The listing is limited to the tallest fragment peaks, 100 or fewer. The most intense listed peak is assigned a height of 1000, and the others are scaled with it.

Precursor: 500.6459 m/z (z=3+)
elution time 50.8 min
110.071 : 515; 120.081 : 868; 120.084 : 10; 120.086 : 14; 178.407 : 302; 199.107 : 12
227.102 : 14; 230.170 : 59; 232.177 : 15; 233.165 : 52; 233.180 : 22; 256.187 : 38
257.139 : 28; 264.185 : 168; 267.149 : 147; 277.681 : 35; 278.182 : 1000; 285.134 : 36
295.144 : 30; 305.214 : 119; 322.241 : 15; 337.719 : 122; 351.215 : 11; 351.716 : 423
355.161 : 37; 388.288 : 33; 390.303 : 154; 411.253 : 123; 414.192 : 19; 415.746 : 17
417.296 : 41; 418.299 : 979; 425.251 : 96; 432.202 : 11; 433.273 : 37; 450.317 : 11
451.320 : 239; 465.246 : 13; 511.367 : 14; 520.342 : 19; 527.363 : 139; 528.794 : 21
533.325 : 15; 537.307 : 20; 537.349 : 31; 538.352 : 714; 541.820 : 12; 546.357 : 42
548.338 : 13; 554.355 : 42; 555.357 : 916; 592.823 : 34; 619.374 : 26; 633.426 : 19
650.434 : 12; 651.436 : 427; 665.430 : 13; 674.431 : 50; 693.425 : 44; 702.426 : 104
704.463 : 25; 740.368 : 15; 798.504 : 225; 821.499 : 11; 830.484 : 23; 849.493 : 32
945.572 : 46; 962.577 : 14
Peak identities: y1+ +K(+304.21) at 451.32, y2+ +S at 538.35, y3+ +L at 651.44, y4+ +F at 798.50, y5+ +F at 945.57, y6++ +H at 541.82, b1+ +(+304.21)-I at 418.30, b2+ +H at 555.36, b2++ at 278.18, b3+ +F at 702.43, b3++ at 351.72, b4+ +F at 849.49, b4++ at 425.25, b5+ +L at 962.58, y2-H2O+ at 520.34, y3-H2O+ at 633.43, b2-H2O+ at 537.35, a1+ at 390.30, a2+ at 527.36, a3+ at 674.43, a4+ at 821.50, internal-HF-CO at 257.14, internal-FF-CO at 267.15, internal-HF at 285.13, internal-FF at 295.14, internal-HFF at 432.20, immonium H at 110.07, immonium F at 120.08, cleaved tag at 305.21
Rank 1: (+304.21)-IHFFLSK(+304.21)
How sure: 0.99
Close rivals: none in contention
Modifications: a TMTpro tag on the N-terminus and a TMTpro tag on K7
Calculated monoisotopic mass: 1498.9157 Da
Error: +0.1 ppm
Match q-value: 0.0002
Protein: Protein DEK (DEK, P35659)
Observed mass: 1498.916 Da
Stretches of unproven order: none

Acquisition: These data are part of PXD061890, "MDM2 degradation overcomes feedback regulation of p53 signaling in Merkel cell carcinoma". This sample is of Homo sapiens origin. Enzyme used for proteolysis: trypsin. MS2 spectra: HCD, acquired on Orbitrap Fusion Lumos.